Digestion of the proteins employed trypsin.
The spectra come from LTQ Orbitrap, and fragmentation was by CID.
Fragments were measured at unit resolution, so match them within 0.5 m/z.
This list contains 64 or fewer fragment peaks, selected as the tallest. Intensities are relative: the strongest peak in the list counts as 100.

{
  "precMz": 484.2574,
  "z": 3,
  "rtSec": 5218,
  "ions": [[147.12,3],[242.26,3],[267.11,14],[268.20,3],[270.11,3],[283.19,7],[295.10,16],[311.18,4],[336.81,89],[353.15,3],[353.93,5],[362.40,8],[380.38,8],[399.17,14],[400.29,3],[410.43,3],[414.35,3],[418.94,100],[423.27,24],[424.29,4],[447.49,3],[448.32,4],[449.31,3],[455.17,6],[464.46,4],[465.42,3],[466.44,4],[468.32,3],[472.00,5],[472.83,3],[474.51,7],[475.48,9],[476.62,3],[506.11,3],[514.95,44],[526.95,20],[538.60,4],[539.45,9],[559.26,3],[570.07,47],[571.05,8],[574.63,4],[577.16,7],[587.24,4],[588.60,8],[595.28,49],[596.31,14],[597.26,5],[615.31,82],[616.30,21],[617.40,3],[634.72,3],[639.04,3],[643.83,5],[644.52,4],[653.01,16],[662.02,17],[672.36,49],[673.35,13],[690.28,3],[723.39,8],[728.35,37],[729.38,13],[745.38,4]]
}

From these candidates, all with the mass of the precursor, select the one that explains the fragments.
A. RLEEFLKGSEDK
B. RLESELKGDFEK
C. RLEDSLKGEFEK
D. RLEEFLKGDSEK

B, RLESELKGDFEK. Matched b and y ions per candidate: 7 for A, 15 for B, 8 for C and 7 for D.

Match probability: 99%
Matched peaks:
418.94  y7²⁺
615.31  b5
595.28  y5
514.95  b9²⁺
728.35  b6
423.27  y3
616.30  b5 13C
526.95  y9²⁺
653.01  b11²⁺
399.17  b3
596.31  y5 13C
729.38  b6 13C
723.39  y6
588.60  b10²⁺
424.29  y3 13C
400.29  b3 13C
147.12  y1